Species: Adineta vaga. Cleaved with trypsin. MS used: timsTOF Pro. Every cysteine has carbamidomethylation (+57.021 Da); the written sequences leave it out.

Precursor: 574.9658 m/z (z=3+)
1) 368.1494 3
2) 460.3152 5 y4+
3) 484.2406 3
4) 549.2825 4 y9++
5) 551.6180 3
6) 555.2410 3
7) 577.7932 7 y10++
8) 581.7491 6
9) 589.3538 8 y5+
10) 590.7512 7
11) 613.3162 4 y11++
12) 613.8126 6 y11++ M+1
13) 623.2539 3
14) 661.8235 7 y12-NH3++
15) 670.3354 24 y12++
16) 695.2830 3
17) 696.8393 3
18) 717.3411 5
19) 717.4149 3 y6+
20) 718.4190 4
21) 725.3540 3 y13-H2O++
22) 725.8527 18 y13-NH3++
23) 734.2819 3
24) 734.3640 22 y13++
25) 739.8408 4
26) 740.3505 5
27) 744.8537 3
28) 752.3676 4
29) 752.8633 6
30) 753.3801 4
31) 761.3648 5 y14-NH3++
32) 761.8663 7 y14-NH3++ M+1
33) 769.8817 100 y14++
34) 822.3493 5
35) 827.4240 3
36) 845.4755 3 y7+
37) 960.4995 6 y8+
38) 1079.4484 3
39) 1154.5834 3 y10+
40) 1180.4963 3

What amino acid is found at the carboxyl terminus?
Lysine (K).

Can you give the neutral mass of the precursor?
1721.876 Da, where the mass equals 3 times (m/z − 1.00728).

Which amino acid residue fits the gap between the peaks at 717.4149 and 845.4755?
The observed gap, 128.0606, agrees with the residue mass of glutamine (Q), 128.0586.

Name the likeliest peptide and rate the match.
AIAQNAGHDQQETIVK
Posterior probability: 99%
Other candidates: none

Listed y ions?
y4, y5, y6, y7, y8, y9, y10, y11, y12, y13 and y14.

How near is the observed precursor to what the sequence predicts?
The theoretical m/z is 574.9638, which gives an error of +3.4 ppm.